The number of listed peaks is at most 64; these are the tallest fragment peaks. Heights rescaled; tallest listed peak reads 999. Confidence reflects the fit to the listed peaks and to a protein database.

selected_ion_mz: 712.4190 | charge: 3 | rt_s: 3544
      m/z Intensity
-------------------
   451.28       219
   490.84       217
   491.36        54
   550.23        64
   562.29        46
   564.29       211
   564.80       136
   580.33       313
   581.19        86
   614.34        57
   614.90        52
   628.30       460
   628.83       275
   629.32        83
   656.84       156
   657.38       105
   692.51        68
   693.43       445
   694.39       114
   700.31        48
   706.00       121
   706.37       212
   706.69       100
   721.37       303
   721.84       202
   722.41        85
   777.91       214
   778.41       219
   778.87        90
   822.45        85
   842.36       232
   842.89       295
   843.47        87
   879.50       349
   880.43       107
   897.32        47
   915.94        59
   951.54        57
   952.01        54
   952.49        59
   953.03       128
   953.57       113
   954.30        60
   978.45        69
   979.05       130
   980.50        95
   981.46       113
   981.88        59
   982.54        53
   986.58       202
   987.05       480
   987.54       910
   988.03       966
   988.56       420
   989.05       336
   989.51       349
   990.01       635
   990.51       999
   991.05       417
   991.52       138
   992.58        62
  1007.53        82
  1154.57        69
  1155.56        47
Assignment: [TMTpro]-K[TMTpro]NEFQGELEK[TMTpro] with an M+1 precursor (90%); [TMTpro]-M[Oxidation]EELK[TMTpro]GQMLK[TMTpro] (5%)
The evidence is split between these peptides.
Modifications: a TMTpro tag on the N-terminus, a TMTpro tag on K1 and a TMTpro tag on K10 | Molecular formula: C77[13C]21H159N17[15N]6O28 | Calculated mass: 2133.2252 Da | Matched intensity: 32% | Backbone bonds with an ion: 7 of 9 | Observed mass: 2134.235 Da (M+1 peak)
Interpreted peaks for the leading candidate: 451.28: y1 | 490.84: b3^2+ | 562.29: y2-H2O | 564.29: b4^2+ | 580.33: y2 | 581.19: y2 iso1 | 628.30: b5^2+ | 656.84: b6^2+ | 693.43: y3 | 694.39: y3 iso1 | 706.37: prec-H2O^3+ | 721.37: b7^2+ | 778.41: b8^2+ | 822.45: y4 | 842.89: b9^2+ | 879.50: y5 | 880.43: y5 iso1 | 952.49: a3 | 980.50: b3 | 1007.53: y6 | 1154.57: y7 | 1155.56: y7 iso1

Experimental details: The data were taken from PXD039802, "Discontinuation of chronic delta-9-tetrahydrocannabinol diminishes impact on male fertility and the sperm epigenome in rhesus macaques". Taxon: Macaca mulatta. The sample: run type: fraction series; material: seminal fluid; mixed conditions: pre-THC, moderate THC, heavy THC and post-discontinuation samples plus pooled reference. Peptides were generated by digestion with trypsin. Spectra were acquired on Orbitrap Fusion. Expect fragment mass errors of up to 0.5 m/z.